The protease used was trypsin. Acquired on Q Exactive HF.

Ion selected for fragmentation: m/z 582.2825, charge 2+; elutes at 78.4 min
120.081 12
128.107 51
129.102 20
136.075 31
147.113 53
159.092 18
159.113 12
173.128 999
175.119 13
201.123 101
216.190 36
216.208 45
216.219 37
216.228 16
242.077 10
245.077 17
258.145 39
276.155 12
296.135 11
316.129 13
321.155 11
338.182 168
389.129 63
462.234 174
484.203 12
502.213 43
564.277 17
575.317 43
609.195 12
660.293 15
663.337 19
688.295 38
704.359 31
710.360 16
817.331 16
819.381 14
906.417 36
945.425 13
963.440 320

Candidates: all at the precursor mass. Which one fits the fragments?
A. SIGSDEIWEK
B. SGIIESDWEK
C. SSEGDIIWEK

A

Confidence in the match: 99%
Annotation: [(173.128, "a2"), (963.440, "y8"), (462.234, "y3"), (201.123, "b2"), (389.129, "int GSDE"), (147.113, "y1"), (575.317, "y4"), (258.145, "b3"), (906.417, "y7"), (704.359, "y5"), (129.102, "y1-H2O"), (159.092, "immonium W"), (245.077, "int DE"), (819.381, "y6"), (945.425, "y8-H2O"), (316.129, "int WE"), (276.155, "y2")]